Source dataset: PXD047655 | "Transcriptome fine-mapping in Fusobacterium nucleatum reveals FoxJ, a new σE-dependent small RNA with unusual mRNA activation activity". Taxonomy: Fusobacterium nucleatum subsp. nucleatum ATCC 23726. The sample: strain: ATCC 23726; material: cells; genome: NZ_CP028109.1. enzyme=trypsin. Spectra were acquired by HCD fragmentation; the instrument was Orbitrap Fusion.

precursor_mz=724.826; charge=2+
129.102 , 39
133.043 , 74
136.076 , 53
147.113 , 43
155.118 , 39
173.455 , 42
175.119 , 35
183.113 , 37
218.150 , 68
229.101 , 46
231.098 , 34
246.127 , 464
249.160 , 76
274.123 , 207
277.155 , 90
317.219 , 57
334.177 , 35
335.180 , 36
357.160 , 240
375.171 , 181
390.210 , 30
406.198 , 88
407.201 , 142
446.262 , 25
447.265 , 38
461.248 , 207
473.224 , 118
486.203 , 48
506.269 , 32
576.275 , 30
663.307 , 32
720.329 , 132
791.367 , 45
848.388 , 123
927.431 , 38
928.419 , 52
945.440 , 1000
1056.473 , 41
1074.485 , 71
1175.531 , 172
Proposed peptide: C[+57.0215]LTEPGAGSDASAGR 0.99
Formula: C56H93N19O24S; Intensity explained: 77%; Bond coverage: 11 of 14; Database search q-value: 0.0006; Protein: Acyl-CoA dehydrogenase, C-terminal domain protein (acdA, D5REL3); Location: 122-136; Species: Fusobacterium nucleatum; Observed mass: 1447.637 Da; Stretches of unproven order: C1-L2, S12-G14
Marked peaks: {"175.119": "y1", "390.210": "y4", "461.248": "y5", "576.275": "y6", "663.307": "y7", "720.329": "y8", "791.367": "y9", "848.388": "y10", "945.440": "y11", "473.224": "y11++", "1074.485": "y12", "1175.531": "y13", "274.123": "b2", "375.171": "b3", "927.431": "y11-H2O", "928.419": "y11-NH3", "1056.473": "y12-H2O", "357.160": "b3-H2O", "486.203": "b4-H2O", "133.043": "a1", "246.127": "a2", "231.098": "internal TE"}